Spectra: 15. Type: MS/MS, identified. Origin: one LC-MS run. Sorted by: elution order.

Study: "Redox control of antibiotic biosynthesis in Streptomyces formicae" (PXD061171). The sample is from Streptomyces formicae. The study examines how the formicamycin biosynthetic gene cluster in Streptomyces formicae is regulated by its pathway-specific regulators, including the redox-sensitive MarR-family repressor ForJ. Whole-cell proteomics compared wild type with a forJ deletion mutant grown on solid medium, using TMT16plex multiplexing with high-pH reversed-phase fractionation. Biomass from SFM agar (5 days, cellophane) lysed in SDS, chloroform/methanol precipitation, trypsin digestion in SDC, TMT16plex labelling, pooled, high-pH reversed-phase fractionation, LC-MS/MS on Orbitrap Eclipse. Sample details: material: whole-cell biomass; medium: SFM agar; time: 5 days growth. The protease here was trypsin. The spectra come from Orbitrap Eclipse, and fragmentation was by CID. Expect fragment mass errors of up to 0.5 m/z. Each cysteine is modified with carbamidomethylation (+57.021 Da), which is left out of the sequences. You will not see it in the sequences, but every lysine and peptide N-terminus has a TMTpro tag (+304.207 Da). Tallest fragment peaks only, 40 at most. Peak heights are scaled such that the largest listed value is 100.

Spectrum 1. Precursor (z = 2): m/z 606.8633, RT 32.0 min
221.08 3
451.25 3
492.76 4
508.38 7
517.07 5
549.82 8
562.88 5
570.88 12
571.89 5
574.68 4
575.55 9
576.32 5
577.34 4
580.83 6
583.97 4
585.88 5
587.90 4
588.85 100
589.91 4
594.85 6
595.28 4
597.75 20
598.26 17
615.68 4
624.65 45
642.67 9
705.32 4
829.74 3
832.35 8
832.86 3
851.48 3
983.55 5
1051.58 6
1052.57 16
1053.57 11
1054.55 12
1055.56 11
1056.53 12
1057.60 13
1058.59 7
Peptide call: GGSAQGK (0.90)
Molecular formula: C39[13C]14H91N11[15N]4O16; Calculated mass: 1211.7119 Da; Mass error: +0.1 ppm; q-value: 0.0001; Protein: Trigger factor (tig, A0A291Q7S0); Organism: Streptomyces formicae
Fragment ions: 451.25: y1, 508.38: y2, 851.48: y6, 705.32: b5, 597.75: precursor-H2O 2+

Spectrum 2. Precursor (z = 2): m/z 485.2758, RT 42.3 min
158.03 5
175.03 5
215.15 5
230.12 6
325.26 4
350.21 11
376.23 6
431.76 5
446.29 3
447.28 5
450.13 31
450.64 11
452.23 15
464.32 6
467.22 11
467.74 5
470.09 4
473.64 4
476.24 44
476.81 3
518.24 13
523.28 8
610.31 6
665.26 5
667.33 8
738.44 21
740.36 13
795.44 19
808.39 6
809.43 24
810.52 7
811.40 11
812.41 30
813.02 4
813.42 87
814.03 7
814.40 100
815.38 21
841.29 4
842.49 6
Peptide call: FASGAGR (0.99)
Molecular formula: C36[13C]7H69N11[15N]2O12; Calculated mass: 968.5364 Da; Mass error: +0.6 ppm; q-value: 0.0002; Protein: 2-deoxy-scyllo-inosamine dehydrogenase (KY5_1812, A0A291Q4W5); Organism: Streptomyces formicae
Fragment ions: 175.03: y1, 447.28: y5, 518.24: y6, 452.23: b1, 523.28: b2, 610.31: b3, 667.33: b4, 738.44: b5, 795.44: b6, 158.03: y1-NH3, 476.24: precursor-H2O 2+

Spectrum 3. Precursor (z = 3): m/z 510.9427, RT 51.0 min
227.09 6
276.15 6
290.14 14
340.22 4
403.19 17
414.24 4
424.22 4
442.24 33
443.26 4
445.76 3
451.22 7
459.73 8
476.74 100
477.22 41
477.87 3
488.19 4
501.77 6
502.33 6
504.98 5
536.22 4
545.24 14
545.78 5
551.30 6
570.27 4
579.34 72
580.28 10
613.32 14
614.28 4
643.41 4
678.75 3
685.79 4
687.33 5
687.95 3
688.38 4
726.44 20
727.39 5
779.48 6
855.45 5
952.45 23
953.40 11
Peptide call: HHPELGYFAR (0.99)
Molecular formula: C65[13C]7H104N18[15N]2O17; Calculated mass: 1529.8064 Da; Mass error: -0.1 ppm; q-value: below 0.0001
Fragment ions: 613.32: y5, 726.44: y6, 855.45: y7, 952.45: y8, 476.74: y8 2+, 545.24: y9 2+, 442.24: b1, 579.34: b2, 290.14: b2 2+, 403.19: b4 2+, 459.73: b5 2+, 488.19: b6 2+, 643.41: b8 2+, 414.24: a1, 551.30: a2, 443.26: b1 isotope, 580.28: b2 isotope, 614.28: y5 isotope, 727.39: y6 isotope, 953.40: y8 isotope

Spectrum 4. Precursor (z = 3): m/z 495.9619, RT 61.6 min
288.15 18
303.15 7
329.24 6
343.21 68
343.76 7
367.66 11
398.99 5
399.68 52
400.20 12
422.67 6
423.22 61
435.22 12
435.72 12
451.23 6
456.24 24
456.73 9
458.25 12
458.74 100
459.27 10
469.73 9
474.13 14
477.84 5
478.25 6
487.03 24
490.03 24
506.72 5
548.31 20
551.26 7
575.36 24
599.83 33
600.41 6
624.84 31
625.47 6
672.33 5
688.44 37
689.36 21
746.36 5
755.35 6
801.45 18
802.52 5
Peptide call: ATAHLLTGELR (0.99)
Molecular formula: C59[13C]7H113N17[15N]2O19; Calculated mass: 1484.8636 Da; Mass error: +0.2 ppm; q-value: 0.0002; Protein: Regulatory protein (KY5_7877c, A0A291QN79); Organism: Streptomyces formicae
Fragment ions: 288.15: y2, 474.13: y4, 575.36: y5, 688.44: y6, 801.45: y7, 469.73: y8 2+, 548.31: b3, 343.21: b4 2+, 399.68: b5 2+, 456.73: b6 2+, 506.72: b7 2+, 599.83: b9 2+, 490.03: precursor-H2O 3+, 689.36: y6 isotope, 802.52: y7 isotope

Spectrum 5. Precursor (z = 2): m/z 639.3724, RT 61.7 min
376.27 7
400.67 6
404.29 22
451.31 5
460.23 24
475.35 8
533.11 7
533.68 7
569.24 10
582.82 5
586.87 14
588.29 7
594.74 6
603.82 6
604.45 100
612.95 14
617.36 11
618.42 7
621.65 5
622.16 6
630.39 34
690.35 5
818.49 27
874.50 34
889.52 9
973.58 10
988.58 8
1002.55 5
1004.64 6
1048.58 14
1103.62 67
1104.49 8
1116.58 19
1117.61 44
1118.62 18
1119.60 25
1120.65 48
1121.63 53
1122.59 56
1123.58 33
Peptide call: VALTEAVDR (0.99)
Molecular formula: C49[13C]7H97N13[15N]2O18; Calculated mass: 1276.7312 Da; Mass error: -0.7 ppm; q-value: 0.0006; Protein: Molecular chaperone Hsp90 (KY5_3622c, A0A291QA26); Organism: Streptomyces formicae
Fragment ions: 460.23: y4, 690.35: y6, 874.50: y8, 404.29: b1, 475.35: b2, 588.29: b3, 818.49: b5, 889.52: b6, 988.58: b7, 1103.62: b8, 376.27: a1, 630.39: precursor-H2O 2+, 1104.49: b8 isotope

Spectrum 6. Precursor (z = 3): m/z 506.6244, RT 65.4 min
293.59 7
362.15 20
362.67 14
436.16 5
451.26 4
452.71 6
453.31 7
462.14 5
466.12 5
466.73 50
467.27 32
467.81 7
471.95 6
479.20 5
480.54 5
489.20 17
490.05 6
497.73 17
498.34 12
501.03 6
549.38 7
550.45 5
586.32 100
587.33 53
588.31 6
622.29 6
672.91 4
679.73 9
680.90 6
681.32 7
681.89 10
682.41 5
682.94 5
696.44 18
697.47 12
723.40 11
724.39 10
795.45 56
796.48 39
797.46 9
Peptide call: MLFVHPNTVR (0.99)
Molecular formula: C63[13C]7H113N17[15N]2O16S; Calculated mass: 1516.8509 Da; Mass error: +0.3 ppm; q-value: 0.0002
Fragment ions: 489.20: y4, 586.32: y5, 293.59: y5 2+, 723.40: y6, 362.15: y6 2+, 436.16: b1, 549.38: b2, 696.44: b3, 795.45: b4, 466.73: b5 2+, 490.05: y4 isotope

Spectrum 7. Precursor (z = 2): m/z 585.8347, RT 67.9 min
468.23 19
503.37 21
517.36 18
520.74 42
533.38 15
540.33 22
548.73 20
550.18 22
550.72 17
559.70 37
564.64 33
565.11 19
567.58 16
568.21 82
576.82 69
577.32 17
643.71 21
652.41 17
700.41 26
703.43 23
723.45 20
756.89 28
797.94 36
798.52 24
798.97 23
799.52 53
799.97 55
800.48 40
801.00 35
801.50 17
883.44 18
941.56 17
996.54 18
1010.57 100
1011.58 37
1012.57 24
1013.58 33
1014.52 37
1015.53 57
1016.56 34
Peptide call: YALACLR (0.90)
Molecular formula: C46[13C]7H88N12[15N]2O13S; Calculated mass: 1169.6552 Da; Mass error: -0.3 ppm; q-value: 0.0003; Protein: non-specific serine/threonine protein kinase (KY5_2389c, A0A291Q7F2); Organism: Streptomyces formicae
Fragment ions: 703.43: y6, 468.23: b1, 652.41: b3, 723.45: b4, 883.44: b5, 996.54: b6, 576.82: precursor-H2O 2+

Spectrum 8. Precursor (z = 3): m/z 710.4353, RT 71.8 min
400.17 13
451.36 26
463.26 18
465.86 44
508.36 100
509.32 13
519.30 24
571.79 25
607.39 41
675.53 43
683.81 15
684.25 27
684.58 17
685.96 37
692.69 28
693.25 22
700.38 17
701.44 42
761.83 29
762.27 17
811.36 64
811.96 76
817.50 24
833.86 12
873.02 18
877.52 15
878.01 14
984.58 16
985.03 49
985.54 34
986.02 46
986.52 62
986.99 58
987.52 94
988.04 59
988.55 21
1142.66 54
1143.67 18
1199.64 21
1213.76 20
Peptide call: ASPASVVAPDLKPLR (0.99)
Molecular formula: C84[13C]14H167N21[15N]4O26; Calculated mass: 2128.2865 Da; Mass error: -1.1 ppm; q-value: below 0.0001; Protein: Potassium channel protein (KY5_4125, A0A291QCF0); Organism: Streptomyces formicae
Fragment ions: 817.50: y4, 465.86: y5 2+, 1142.66: y7, 571.79: y7 2+, 1213.76: y8, 607.39: y8 2+, 833.86: y13 2+, 877.52: y14 2+, 463.26: b2, 987.52: b8, 1199.64: b10, 873.02: b12 2+, 700.38: b5-H2O, 1143.67: y7 isotope

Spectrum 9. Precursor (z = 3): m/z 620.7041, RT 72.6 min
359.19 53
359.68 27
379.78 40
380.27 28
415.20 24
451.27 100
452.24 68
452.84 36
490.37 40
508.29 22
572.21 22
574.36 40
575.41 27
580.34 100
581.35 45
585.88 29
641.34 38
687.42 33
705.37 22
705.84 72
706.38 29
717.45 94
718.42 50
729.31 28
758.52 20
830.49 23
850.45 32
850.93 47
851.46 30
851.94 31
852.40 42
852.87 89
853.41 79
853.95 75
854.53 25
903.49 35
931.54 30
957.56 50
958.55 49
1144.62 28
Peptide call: VAVIAAQWHEK (0.99)
Molecular formula: C74[13C]14H140N18[15N]4O21; Calculated mass: 1859.0914 Da; Mass error: -0.5 ppm; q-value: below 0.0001; Protein: 6,7-dimethyl-8-ribityllumazine synthase (ribH, A0A291Q3W8); Organism: Streptomyces formicae
Fragment ions: 451.27: y1, 580.34: y2, 717.45: y3, 359.19: y3 2+, 903.49: y4, 729.31: y10 2+, 574.36: b3, 687.42: b4, 758.52: b5, 379.78: b5 2+, 415.20: b6 2+, 957.56: b7, 572.21: b8 2+, 641.34: b9 2+, 705.84: b10 2+, 581.35: y2 isotope, 718.42: y3 isotope

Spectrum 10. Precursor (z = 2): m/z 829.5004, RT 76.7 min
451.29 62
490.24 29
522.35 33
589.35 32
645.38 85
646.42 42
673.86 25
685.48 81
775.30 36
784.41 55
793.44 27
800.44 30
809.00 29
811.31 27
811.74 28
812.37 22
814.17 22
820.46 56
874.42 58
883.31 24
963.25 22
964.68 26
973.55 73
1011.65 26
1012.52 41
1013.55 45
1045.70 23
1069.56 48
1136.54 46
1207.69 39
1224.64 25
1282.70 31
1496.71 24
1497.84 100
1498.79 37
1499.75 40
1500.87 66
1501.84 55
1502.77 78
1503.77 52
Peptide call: GQVWVVYAK (0.99)
Molecular formula: C67[13C]14H126N14[15N]4O18; Calculated mass: 1656.9849 Da; Mass error: +0.8 ppm; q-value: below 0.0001; Protein: Secreted protein (KY5_7046c, A0A291QKR1); Organism: Streptomyces formicae
Fragment ions: 451.29: y1, 522.35: y2, 685.48: y3, 784.41: y4, 1069.56: y6, 490.24: b2, 589.35: b3, 775.30: b4, 874.42: b5, 973.55: b6, 1136.54: b7, 1207.69: b8, 820.46: precursor-H2O 2+

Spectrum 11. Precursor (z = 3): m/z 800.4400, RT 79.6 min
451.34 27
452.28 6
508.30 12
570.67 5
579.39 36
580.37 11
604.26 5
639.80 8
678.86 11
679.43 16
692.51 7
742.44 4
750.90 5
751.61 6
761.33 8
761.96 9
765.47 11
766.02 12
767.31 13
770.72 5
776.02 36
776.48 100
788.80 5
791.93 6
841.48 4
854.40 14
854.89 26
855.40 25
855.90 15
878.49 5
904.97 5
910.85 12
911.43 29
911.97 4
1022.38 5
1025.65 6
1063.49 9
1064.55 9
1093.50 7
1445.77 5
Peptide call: TGGADVSGNPTLFDAIQK (0.90)
Molecular formula: C93[13C]14H173N23[15N]4O34; Calculated mass: 2398.2989 Da; Mass error: -0.3 ppm; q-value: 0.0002; Protein: Probable transcriptional regulatory protein KY5_1305c (KY5_1305c, A0A291Q478); Organism: Streptomyces formicae
Fragment ions: 451.34: y1, 579.39: y2, 692.51: y3, 878.49: y5, 1025.65: y6, 904.97: y14 2+, 1063.49: b9, 761.33: b13 2+, 854.89: b15 2+, 911.43: b16 2+, 678.86: b12-H2O 2+, 452.28: y1 isotope, 580.37: y2 isotope

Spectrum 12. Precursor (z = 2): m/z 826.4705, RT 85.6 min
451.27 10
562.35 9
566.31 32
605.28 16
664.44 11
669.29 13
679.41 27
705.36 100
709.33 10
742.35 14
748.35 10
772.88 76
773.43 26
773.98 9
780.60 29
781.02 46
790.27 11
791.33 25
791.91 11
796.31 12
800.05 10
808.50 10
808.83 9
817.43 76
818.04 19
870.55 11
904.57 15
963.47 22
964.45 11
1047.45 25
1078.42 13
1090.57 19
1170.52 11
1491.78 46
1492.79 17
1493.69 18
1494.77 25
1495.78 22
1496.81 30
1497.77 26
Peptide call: GTVGELGEFGLIR (0.90)
Molecular formula: C68[13C]7H123N17[15N]2O22; Calculated mass: 1650.9266 Da; Mass error: -0.1 ppm; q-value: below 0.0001; Protein: Thiamine-monophosphate kinase (thiL, A0A291QGC6); Organism: Streptomyces formicae
Fragment ions: 605.28: y5, 791.33: y7, 904.57: y8, 1090.57: y10, 562.35: b3, 748.35: b5, 1047.45: b8, 773.43: y7-H2O, 817.43: precursor-H2O 2+

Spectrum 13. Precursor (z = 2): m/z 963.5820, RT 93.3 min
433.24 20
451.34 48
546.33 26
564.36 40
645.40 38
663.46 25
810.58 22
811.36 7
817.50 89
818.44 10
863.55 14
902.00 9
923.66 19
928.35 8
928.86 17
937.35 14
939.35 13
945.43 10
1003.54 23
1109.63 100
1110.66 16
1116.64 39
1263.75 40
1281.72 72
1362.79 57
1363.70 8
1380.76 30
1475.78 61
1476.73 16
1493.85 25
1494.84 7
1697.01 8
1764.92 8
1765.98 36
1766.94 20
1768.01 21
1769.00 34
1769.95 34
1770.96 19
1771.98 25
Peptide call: QLVGDGELFVLK (0.99)
Molecular formula: C77[13C]14H150N16[15N]4O24; Calculated mass: 1925.1483 Da; Mass error: +0.6 ppm; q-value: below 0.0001; Protein: LexA repressor (lexA, A0ABY3WJ14); Organism: Streptomyces formicae
Fragment ions: 451.34: y1, 564.36: y2, 663.46: y3, 810.58: y4, 923.66: y5, 1109.63: y7, 1281.72: y9, 1380.76: y10, 1493.85: y11, 433.24: b1, 546.33: b2, 645.40: b3, 817.50: b5, 1003.54: b7, 1116.64: b8, 1263.75: b9, 1362.79: b10, 1475.78: b11, 818.44: b5 isotope, 1110.66: y7 isotope, 1363.70: b10 isotope, 1476.73: b11 isotope, 1494.84: y11 isotope

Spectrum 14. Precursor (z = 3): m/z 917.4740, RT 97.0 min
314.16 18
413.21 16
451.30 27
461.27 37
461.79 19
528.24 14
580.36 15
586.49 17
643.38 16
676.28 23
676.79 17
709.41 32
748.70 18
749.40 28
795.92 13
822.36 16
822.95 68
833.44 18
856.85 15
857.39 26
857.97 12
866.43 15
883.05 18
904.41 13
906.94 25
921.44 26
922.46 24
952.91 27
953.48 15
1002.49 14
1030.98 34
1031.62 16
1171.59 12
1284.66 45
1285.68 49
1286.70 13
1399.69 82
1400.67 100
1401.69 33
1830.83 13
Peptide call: TWISSYEIDPFSVPDEEK (0.90)
Molecular formula: C114[13C]14H190N22[15N]4O40; Calculated mass: 2749.3984 Da; Mass error: +0.7 ppm; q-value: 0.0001; Protein: TldD family protein, Actinobacterial subgroup (KY5_1721, A0A291Q4W2); Organism: Streptomyces formicae
Fragment ions: 451.30: y1, 580.36: y2, 709.41: y3, 921.44: y5, 461.27: y5 2+, 676.28: y9 2+, 1171.59: b7, 586.49: b7 2+, 1284.66: b8, 1399.69: b9, 748.70: b10 2+, 822.36: b11 2+, 866.43: b12 2+, 904.41: y5-NH3, 1002.49: y6-H2O, 856.85: b12-H2O 2+, 906.94: b13-H2O 2+ or b13-NH3 2+

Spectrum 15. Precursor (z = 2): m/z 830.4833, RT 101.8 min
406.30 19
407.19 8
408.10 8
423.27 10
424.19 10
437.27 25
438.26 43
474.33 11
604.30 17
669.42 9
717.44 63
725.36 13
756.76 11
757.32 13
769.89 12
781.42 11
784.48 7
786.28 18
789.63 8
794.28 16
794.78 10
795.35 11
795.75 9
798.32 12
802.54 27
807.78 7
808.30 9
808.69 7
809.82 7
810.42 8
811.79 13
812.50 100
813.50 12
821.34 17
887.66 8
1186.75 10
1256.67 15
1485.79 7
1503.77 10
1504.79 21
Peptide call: VAEVLALADLADR (0.90)
Molecular formula: C67[13C]7H127N17[15N]2O23; Calculated mass: 1658.9528 Da; Mass error: -0.4 ppm; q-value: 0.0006; Protein: ABC transporter, ATP-binding protein (KY5_6493, A0A291QIG7); Organism: Streptomyces formicae
Fragment ions: 474.33: y4, 1256.67: y12, 604.30: b3, 887.66: b6, 1186.75: b9, 1485.79: b12, 798.32: b5-H2O, 821.34: precursor-H2O 2+